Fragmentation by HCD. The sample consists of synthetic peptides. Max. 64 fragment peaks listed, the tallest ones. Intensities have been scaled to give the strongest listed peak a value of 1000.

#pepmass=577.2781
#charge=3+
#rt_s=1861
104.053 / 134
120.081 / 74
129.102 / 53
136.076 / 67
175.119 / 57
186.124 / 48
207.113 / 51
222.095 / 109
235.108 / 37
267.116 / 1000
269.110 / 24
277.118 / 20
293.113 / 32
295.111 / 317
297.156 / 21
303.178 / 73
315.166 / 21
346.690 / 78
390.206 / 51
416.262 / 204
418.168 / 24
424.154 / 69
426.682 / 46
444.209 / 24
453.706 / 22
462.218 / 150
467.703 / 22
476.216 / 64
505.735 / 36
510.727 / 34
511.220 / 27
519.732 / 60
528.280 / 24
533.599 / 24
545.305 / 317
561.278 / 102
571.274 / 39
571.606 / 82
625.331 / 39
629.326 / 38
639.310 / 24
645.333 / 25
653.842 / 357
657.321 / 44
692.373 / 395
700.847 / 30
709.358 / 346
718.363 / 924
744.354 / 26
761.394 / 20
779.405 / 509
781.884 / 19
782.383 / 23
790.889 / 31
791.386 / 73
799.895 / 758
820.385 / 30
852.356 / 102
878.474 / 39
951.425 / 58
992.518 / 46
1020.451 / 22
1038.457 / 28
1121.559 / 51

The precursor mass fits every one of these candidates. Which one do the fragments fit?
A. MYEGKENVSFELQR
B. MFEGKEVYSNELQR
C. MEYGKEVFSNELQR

Answer A: MYEGKENVSFELQR. How many b and y ions does each candidate match? 24 for A, 5 for B and 11 for C.

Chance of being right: 99%
Annotation:
- a2, 267.116
- y12^2+, 718.363
- y13^2+, 799.895
- y6, 779.405
- y5, 692.373
- y11^2+, 653.842
- y12-H2O^2+, 709.358
- b2, 295.111
- y4, 545.305
- y3, 416.262
- M immonium, 104.053
- b7, 852.356
- y9^2+, 561.278
- precursor-NH3^3+, 571.606
- y5^2+, 346.690
- F immonium, 120.081
- y2, 303.178
- y13-NH3^2+, 791.386
- b3, 424.154
- Y immonium, 136.076
- b8^2+, 476.216
- b9^2+, 519.732
- b8, 951.425
- y1, 175.119
- internal SF-CO, 207.113
- y6^2+, 390.206
- y9, 1121.559
- internal GK, 186.124
- y8, 992.518
- b7^2+, 426.682
- y7, 878.474
- y10^2+, 625.331
- precursor-H2O^3+, 571.274
- internal SF, 235.108
- b9-H2O^2+, 510.727
- internal YE, 293.113
- y13-H2O^2+, 790.889
- b9, 1038.457
- b9-NH3^2+, 511.220
- y11-NH3^2+, 645.333
- internal EGKE, 444.209
- y13^3+, 533.599
- b7-NH3^2+, 418.168
- y4-NH3, 528.280
- b9-H2O, 1020.451
- b8-NH3^2+, 467.703
- internal EGK-H2O, 297.156
- internal EGK, 315.166
- y6-H2O, 761.394
- internal FE, 277.118